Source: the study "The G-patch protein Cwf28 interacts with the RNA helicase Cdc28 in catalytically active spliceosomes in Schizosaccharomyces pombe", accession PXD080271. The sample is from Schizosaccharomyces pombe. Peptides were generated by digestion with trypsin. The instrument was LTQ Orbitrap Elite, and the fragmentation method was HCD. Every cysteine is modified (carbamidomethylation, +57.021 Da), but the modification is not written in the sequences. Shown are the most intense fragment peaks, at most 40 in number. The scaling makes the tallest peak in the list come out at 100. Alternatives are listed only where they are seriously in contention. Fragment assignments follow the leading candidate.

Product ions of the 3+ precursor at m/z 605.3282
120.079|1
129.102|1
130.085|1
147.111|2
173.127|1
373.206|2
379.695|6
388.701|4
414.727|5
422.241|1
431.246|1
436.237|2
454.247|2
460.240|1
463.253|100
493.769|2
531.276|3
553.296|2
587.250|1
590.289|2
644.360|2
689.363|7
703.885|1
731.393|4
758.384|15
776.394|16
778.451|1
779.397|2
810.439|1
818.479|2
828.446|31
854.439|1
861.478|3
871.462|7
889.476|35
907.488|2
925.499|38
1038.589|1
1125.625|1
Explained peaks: 120.079 [b2-H2O++]; 129.102 [y1-H2O]; 130.085 [y1-NH3]; 147.111 [y1]; 373.206 [y3]; 379.695 [b7-H2O++]; 388.701 [b7++]; 414.727 [y8++]; 436.237 [b8-H2O++]; 454.247 [y9-H2O++]; 460.240 [y4]; 463.253 [y9++]; 493.769 [b9++]; 531.276 [y5]; 553.296 [PPSLAS internal]; 590.289 [b5]; 644.360 [y6]; 689.363 [b6]; 731.393 [y7]; 758.384 [b7-H2O]; 776.394 [b7]; 810.439 [y8-H2O]; 828.446 [y8]; 861.478 [a8]; 871.462 [b8-H2O]; 889.476 [b8]; 907.488 [y9-H2O]; 925.499 [y9]; 1038.589 [y10]; 1125.625 [y11]
Possible sequences: {"KQEFGVSLPPSLASPEK": "99%"}
Chemical formula: C82H132N20O26
Calculated monoisotopic mass: 1812.9622 Da
Precursor error: +0.3 ppm
Bonds covered: 11 of 16
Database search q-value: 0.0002
From protein: Pre-mRNA-splicing factor sap114 (sap114, O13900)
Protein positions: 326-342
Protein's organism: Schizosaccharomyces pombe
Precursor neutral mass: 1812.963 Da
Stretches of unproven order: K1-G5, P15-E16